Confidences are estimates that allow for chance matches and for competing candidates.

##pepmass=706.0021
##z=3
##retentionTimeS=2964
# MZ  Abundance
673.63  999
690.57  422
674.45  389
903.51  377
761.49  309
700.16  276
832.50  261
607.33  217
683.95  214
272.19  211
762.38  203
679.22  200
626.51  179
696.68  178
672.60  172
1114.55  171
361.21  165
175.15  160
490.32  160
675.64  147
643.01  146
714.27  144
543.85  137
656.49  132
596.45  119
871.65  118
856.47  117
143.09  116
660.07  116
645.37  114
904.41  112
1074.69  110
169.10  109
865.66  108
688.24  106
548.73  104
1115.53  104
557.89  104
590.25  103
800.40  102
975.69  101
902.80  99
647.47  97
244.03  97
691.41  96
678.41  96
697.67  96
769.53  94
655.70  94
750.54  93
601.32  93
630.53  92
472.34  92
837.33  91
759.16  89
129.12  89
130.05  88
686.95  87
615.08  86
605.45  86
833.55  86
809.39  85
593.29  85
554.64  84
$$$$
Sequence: GLAGSGAGGGGEQDVAAASLEGER
Match confidence: 0.99
Also possible: -
Modifications: none | Precursor error: +0.8 ppm | Explained intensity: 34% | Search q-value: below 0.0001 | From protein: Autophagy protein 5 (TGME49_230860, A0A125YY16) | Residues: 620-643 | Protein's organism: Toxoplasma gondii
Explained peaks: {"y1": 175.15, "y3": 361.21, "y4": 490.32, "y6": 690.57, "y7": 761.49, "y8": 832.50, "y9": 903.51, "y13++": 688.24, "b14": 1114.55, "b14++": 557.89, "b15++": 607.33, "b16++": 643.01, "b17++": 678.41, "p-H2O+++": 700.16, "y6 iso1": 691.41, "y8 iso1": 833.55, "y9 iso1": 904.41, "b14 iso1": 1115.53}

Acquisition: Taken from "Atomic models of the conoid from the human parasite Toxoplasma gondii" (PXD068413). Sample species: Toxoplasma gondii. Protein cleavage by trypsin. Acquisition instrument: Orbitrap Eclipse. Low-resolution MS/MS; allow 0.5 m/z on fragment masses.